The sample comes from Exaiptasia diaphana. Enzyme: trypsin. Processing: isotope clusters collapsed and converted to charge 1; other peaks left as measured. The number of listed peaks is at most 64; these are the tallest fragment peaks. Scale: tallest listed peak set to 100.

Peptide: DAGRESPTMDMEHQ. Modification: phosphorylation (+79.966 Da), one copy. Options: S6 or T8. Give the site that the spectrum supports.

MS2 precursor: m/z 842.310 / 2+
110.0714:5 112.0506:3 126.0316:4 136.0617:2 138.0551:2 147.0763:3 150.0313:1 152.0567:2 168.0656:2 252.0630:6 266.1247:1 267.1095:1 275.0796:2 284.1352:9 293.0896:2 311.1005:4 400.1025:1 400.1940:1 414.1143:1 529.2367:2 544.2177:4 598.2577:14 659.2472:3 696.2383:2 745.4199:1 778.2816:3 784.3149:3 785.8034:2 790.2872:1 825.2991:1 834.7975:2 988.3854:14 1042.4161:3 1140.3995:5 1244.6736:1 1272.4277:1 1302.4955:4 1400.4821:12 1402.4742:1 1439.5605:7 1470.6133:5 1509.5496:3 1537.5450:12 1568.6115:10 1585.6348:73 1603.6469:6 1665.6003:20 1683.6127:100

Supporting ion data: b6 at 696.2383 and y8 at 988.3854. Fit: S6, not T8. Localized to S6: DAGRES(ph)PTMDMEHQ.

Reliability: confident
Annotation:
  147.0763 y1
  284.1352 y2
  544.2177 y4
  659.2472 y5
  790.2872 y6
  988.3854 y8
  400.1940 b4
  529.2367 b5
  696.2383 b6
  1140.3995 b10
  1400.4821 b12
  1537.5450 b13
  266.1247 y2-H2O
  267.1095 y2-NH3
  1470.6133 y13-H3PO4
  598.2577 b6-H3PO4
  1042.4161 b10-H3PO4
  1439.5605 b13-H3PO4
  1509.5496 a13
  1683.6127 precursor
  110.0714 immonium H